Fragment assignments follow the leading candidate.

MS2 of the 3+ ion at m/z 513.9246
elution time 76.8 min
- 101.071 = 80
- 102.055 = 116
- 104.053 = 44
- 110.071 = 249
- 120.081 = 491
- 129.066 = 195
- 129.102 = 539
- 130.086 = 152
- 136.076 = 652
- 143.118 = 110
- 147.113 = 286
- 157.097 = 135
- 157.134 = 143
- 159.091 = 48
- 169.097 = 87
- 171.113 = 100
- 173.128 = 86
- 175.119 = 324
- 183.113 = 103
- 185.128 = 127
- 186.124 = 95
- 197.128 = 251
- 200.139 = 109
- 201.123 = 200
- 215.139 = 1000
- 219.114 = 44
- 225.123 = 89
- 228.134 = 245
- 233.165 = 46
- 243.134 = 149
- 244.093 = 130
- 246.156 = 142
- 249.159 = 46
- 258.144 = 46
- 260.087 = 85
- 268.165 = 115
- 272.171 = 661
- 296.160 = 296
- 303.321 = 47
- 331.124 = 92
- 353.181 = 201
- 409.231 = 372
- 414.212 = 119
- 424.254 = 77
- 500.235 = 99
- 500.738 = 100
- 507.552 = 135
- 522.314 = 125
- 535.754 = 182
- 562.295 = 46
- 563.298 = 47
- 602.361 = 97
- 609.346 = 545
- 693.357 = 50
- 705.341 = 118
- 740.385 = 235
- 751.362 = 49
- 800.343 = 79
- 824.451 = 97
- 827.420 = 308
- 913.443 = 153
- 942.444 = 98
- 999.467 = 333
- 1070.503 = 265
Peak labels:
  175.119 y1 +R
  272.171 y2 +P
  409.231 y3 +H
  522.314 y4 +I
  609.346 y5 +S
  740.385 y6 +M
  827.420 y7 +S
  414.212 y7++
  942.444 y8 +D
  999.467 y9 +G
  500.235 y9++
  1070.503 y10 +A
  535.754 y10++
  353.181 b4-H2O
  201.123 a2
  228.134 VAG internal
  244.093 AGD internal
  260.087 GDS internal
  331.124 AGDS internal
  104.053 imm(M)
  110.071 imm(H)
  500.738 y9++ isotope
Proposed sequence: DIAAVAGDSMSIHPR
Confidence: very strong
Alternatives: none close
Monoisotopic mass: 1538.7511 Da
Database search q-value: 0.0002

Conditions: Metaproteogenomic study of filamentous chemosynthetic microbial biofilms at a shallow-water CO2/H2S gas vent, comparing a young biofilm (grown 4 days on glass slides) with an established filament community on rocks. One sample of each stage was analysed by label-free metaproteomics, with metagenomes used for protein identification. Sample details: organism: microbial mat metagenome (Epsilon- and Gammaproteobacteria); material: filamentous microbial biofilm; setting: shallow-water marine gas vent, about 3 m depth; extract: total protein, Laemmli buffer and urea, in-gel trypsin digest; method: label-free nanoLC-MS/MS, C18, Q Exactive HF, data-dependent acquisition. The proteins underwent trypsin digestion.